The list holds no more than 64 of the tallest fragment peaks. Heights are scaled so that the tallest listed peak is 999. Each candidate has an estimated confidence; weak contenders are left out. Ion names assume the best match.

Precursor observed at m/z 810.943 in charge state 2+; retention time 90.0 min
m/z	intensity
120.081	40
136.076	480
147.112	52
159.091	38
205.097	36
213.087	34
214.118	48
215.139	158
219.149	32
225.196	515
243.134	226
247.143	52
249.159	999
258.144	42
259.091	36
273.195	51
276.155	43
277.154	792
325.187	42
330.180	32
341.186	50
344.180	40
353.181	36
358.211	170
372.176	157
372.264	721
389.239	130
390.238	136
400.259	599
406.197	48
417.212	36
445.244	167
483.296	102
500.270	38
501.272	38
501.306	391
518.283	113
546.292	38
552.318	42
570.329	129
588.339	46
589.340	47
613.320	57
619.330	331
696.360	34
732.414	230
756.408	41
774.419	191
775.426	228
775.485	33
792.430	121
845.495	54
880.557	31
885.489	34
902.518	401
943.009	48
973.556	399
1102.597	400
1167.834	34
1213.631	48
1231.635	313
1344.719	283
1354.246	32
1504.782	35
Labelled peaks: [(147.112, "y1"), (276.155, "y2"), (389.239, "y3"), (518.283, "y4"), (619.330, "y5"), (732.414, "y6"), (845.495, "y7"), (902.518, "y8"), (973.556, "y9"), (1102.597, "y10"), (1231.635, "y11"), (1344.719, "y12"), (277.154, "b2"), (390.238, "b3"), (258.144, "y2-H2O"), (500.270, "y4-H2O"), (885.489, "y8-NH3"), (1213.631, "y11-H2O"), (501.272, "b4-H2O"), (249.159, "a2"), (215.139, "internal LT"), (243.134, "internal LE"), (259.091, "internal EE"), (344.180, "internal LTE"), (372.176, "internal LEE"), (406.197, "internal YLE"), (136.076, "Y immonium")]
Putative IDs:
1) LYLEEAGLLTELEK 99%
Molecular formula: C74H121N15O25; Calculated mass: 1619.8658 Da; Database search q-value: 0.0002; Source protein: aconitate hydratase (THSYN_26575, A0A2K8UGA2); Protein's organism: Candidatus Thiodictyon; Order not shown by the fragments: L1-Y2

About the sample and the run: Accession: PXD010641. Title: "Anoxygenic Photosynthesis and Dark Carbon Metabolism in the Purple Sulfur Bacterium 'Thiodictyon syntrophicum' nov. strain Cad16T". The sample material stems from Candidatus Thiodictyon syntrophicum str. Cad16. Purple sulfur bacterium str. Cad16T cultures were incubated in dialysis bags in the Lake Cadagno chemocline for three months. Samples were taken during day (light) and night (dark) to compare the proteome by label-free quantitative proteomics. Recorded for this sample: strain: Cad16T; genome: GCA_002813775.1; material: cells from in situ dialysis bag culture; medium: autotrophic Pfennig's medium II; setting: Lake Cadagno chemocline, in situ. The enzyme used for digestion was trypsin. MS2 spectra: HCD, acquired on Q Exactive.